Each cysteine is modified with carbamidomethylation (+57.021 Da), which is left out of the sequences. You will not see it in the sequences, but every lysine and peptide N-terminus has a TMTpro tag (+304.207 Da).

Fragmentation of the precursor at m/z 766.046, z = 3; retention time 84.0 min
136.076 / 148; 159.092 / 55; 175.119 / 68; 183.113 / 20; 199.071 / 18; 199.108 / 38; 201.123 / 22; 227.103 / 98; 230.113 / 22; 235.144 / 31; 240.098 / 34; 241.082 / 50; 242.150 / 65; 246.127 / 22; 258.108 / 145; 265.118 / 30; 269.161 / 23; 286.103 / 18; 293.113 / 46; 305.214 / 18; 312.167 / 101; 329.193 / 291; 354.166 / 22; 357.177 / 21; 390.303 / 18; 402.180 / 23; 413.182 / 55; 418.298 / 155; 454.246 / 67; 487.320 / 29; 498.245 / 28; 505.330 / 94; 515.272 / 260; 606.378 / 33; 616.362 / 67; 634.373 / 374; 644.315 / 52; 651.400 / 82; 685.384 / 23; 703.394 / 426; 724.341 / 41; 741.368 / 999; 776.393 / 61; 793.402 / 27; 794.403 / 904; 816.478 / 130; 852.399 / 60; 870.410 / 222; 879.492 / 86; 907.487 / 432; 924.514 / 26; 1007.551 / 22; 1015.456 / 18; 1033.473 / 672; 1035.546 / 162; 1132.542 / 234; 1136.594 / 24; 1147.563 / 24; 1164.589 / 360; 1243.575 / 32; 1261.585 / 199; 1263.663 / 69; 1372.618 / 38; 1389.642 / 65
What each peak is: y1 = 175.12, y3 = 329.19, y4 = 515.27, y5 = 644.32, y6 = 741.37, y7 = 870.41, y8 = 1033.47, y9 = 1132.54, y10 = 1261.59, y11 = 1389.64, b1 = 418.30, b2 = 505.33, b3 = 634.37, b4 = 794.40, b5 = 907.49, b6 = 1035.55, b7 = 1164.59, b8 = 1263.66, y3-NH3 = 312.17, y4-NH3 = 498.25, y6-NH3 = 724.34, y7-H2O = 852.40, y8-H2O = 1015.46, y10-H2O = 1243.58, y11-NH3 = 1372.62, b2-H2O = 487.32, b3-H2O = 616.36, b4-H2O = 776.39, b7-NH3 = 1147.56, a1 = 390.30, a3 = 606.38, a5 = 879.49, a6 = 1007.55, a7 = 1136.59, int(EP-CO) = 199.11, int(EP) = 227.10, int(QE-CO) = 230.11, int(QE-H2O) = 240.10, int(LQ) = 242.15, int(QE) = 258.11, int(YE-CO) = 265.12, int(YE) = 293.11, int(QEV) = 357.18, int(CLQ) = 402.18, int(PEW) = 413.18, imm. Y = 136.08, imm. W = 159.09, whole tag = 305.21
Peptide matches:
* LSECLQEVYEPEWPGR | 99%
Molecular formula: C96[13C]7H155N23[15N]2O32S; Explained intensity: 88%; Protein: Myc box-dependent-interacting protein 1 (Bin1, O08839); Precursor neutral mass: 2295.116 Da; Order taken from the database: P14-G15

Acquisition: Taxonomy: Rattus norvegicus. Experimental condition: material: hippocampus; time: young adult (8 weeks old at start); tmt mix: ethanol gavage and water gavage rats; fraction: 17. Digestion was done with trypsin. Data acquired on Q Exactive HF.